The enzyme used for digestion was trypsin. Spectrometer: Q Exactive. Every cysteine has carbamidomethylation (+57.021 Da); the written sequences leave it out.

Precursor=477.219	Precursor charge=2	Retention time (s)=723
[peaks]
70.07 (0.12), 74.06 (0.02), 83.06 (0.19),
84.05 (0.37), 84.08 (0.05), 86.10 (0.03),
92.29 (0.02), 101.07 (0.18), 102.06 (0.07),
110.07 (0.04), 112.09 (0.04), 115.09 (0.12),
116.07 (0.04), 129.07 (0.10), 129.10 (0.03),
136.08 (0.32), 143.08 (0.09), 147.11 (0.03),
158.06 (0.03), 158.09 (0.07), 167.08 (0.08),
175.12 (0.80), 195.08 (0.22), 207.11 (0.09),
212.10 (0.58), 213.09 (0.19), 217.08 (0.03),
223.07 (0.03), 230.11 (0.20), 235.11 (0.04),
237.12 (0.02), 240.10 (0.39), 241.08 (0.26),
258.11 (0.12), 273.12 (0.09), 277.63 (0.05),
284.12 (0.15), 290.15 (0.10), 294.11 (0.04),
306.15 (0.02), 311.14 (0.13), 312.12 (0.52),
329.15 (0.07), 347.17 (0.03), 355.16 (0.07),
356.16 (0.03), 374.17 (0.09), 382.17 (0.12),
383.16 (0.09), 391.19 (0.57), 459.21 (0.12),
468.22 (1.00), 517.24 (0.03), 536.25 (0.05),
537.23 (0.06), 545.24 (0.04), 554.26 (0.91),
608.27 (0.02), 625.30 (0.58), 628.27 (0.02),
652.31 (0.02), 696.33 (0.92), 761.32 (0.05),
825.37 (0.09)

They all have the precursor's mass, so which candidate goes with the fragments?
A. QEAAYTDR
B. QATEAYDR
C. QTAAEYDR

Best fit: A

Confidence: 99%
Identified fragments: {"74.06": "Imm-T", "84.05": "Imm-E-H2O", "101.07": "a(1)+", "102.06": "Imm-E", "112.09": "Imm-R-NH3", "115.09": "int AA-CO", "136.08": "Imm-Y", "143.08": "int AA", "158.09": "y(1)-NH3+", "175.12": "y(1)+", "207.11": "int AY-CO", "217.08": "int TD", "230.11": "a(2)+", "235.11": "int AY", "240.10": "b(2)-H2O+", "241.08": "b(2)-NH3+", "258.11": "b(2)+", "273.12": "y(2)-NH3+", "277.63": "y(4)++", "290.15": "y(2)+", "306.15": "int AAY", "311.14": "b(3)-H2O+", "312.12": "b(3)-NH3+", "329.15": "b(3)+", "374.17": "y(3)-NH3+", "382.17": "b(4)-H2O+", "383.16": "b(4)-NH3+", "391.19": "y(3)+", "468.22": "prec-H2O++", "536.25": "y(4)-H2O+", "537.23": "y(4)-NH3+", "545.24": "b(5)-H2O+", "554.26": "y(4)+", "608.27": "y(5)-NH3+", "625.30": "y(5)+", "696.33": "y(6)+", "761.32": "b(7)-H2O+", "825.37": "y(7)+"}